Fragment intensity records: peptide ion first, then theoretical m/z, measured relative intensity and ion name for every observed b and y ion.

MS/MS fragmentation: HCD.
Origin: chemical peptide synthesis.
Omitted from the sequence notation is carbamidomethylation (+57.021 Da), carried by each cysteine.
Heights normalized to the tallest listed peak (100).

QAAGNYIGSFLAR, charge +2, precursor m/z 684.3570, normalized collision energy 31
136.074 12 imm(Y)
175.119 26 y1
200.103 33 b2
246.156 7 y2
271.140 16 b3
328.162 4 b4
359.240 6 y3
442.204 2 b5
506.309 6 y4
584.809 1 y11^2
593.341 10 y5
605.268 2 b6
650.362 100 y6
718.352 1 b7
763.446 59 y7
926.509 31 y8
1009.474 1 b10
1040.552 11 y9
1097.574 32 y10
1168.611 42 y11
1239.648 5 y12

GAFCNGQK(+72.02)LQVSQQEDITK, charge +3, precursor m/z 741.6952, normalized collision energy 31
129.066 8 b2
147.113 53 y1
248.160 45 y2
276.134 14 b3
361.245 13 y3
431.219 8 y7^2
468.206 2 b8^2
474.735 6 y8^2
476.271 20 y4
524.269 2 y9^2
588.299 1 y10^2
588.777 3 b10^2
605.314 15 y5
607.229 3 b6
681.827 4 b12^2
733.373 58 y6
735.288 5 b7
808.928 6 y13^2
861.431 28 y7
948.463 100 y8
1047.532 48 y9
1048.010 3 y17^2
1175.590 20 y10
1288.674 5 y11

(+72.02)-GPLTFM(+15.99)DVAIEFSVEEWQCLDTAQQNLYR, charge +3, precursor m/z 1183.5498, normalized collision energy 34
175.119 27 y1
1020.471 100 b9
1133.555 69 b10
1262.597 38 b11

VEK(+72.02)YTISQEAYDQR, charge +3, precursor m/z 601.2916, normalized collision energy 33
175.119 20 y1
229.118 7 b2
291.138 2 y4^2
303.178 100 y2
326.656 1 y5^2
347.176 2 b5^2
391.177 2 y6^2
403.718 2 b6^2
418.204 21 y3
429.234 33 b3
575.785 2 b9^2
581.268 44 y4
592.298 6 b4
652.305 67 y5
693.345 16 b5
781.348 58 y6
806.429 6 b6
893.461 1 b7
909.406 12 y7
996.438 20 y8
1210.570 1 y10

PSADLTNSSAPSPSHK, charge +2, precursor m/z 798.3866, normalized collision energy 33
185.092 31 b2
284.172 23 y2
371.156 100 b4
468.257 61 y4
484.240 21 b5
652.341 97 y6
723.378 15 y7
749.860 16 y15^2
897.442 57 y9
1011.485 71 y10
1112.533 86 y11
1225.617 21 y12
1340.644 24 y13

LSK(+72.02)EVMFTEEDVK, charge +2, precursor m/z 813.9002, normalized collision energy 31
147.113 32 y1
201.123 19 b2
246.181 34 y2
361.208 25 y3
401.239 35 b3
434.208 3 y7^2
454.233 1 b7^2
490.251 19 y4
499.729 1 y8^2
530.282 32 b4
619.293 17 y5
629.350 19 b5
713.842 9 y11^2
720.341 45 y6
757.358 2 y12^2
760.391 11 b6
867.409 71 y7
907.459 4 b7
998.450 100 y8
1008.507 1 b8
1097.518 71 y9
1226.561 56 y10
1426.677 5 y11
1513.709 6 y12

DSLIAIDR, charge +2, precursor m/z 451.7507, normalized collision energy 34
175.119 56 y1
203.066 15 b2
290.146 5 y2
294.179 1 y5^2
316.150 10 b3
403.230 18 y3
429.234 1 b4
474.267 100 y4
587.351 74 y5
700.435 15 y6
787.467 1 y7

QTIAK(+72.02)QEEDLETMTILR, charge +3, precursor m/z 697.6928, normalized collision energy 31
175.119 92 y1
230.114 21 b2
288.203 30 y2
307.679 13 b5^2
401.287 29 y3
414.235 32 b4
432.236 2 y7^2
436.230 5 b7^2
500.751 7 b8^2
502.335 50 y4
546.292 9 y9^2
558.264 11 b9^2
614.351 22 b5
633.375 49 y5
679.328 22 b11^2
729.852 2 b12^2
734.423 100 y6
742.409 15 b6
863.466 59 y7
871.452 2 b7
958.980 3 b16^2
976.550 16 y8
982.006 5 y16^2
1000.495 3 b8
1091.577 24 y9
1115.521 17 b9
1220.619 8 y10
1228.606 5 b10
1349.662 5 y11

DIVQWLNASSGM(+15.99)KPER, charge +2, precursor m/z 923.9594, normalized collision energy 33
175.119 81 y1
229.118 100 b2
328.187 35 b3
401.214 33 y3
456.245 29 b4
529.309 25 y4
642.325 26 b5
760.370 15 y13^2
820.398 25 y7
907.430 49 y8
978.467 30 y9
1092.510 90 y10
1205.594 77 y11
1391.674 35 y12

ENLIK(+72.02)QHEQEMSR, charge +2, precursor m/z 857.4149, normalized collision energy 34
175.119 21 y1
244.093 64 b2
357.177 100 b3
470.261 55 b4
916.394 21 y7
1044.453 9 y8

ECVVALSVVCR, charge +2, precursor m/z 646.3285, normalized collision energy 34
175.119 45 y1
290.081 46 b2
335.150 5 y2
389.149 22 b3
434.218 13 y3
488.217 6 b4
533.286 7 y4
620.318 54 y5
733.403 47 y6
804.440 100 y7
903.508 81 y8
1002.576 40 y9

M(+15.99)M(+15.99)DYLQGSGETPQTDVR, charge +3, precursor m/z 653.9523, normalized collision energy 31
175.119 38 y1
195.111 1 y3^2
274.187 57 y2
295.078 7 b2
309.664 1 y5^2
358.190 37 y6^2
389.214 8 y3
408.714 7 y7^2
410.105 16 b3
473.235 5 y8^2
573.168 43 b4
573.773 3 y11^2
618.321 21 y5
686.252 19 b5
715.373 100 y6
814.311 8 b6
816.421 30 y7
833.389 5 y15^2
871.332 3 b7
945.464 8 y8
958.365 2 b8
1002.485 13 y9
1015.386 3 b9
1089.517 3 y10
1144.429 1 b10
1146.539 12 y11
1245.476 2 b11
1274.597 2 y12

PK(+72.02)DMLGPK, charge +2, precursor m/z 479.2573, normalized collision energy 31
147.113 32 y1
244.166 100 y2
301.187 52 y3
357.678 2 b6^2
413.203 32 b3
414.271 7 y4
430.731 7 y7^2
544.244 27 b4
545.312 23 y5
657.328 9 b5
660.339 58 y6
714.349 18 b6
860.455 59 y7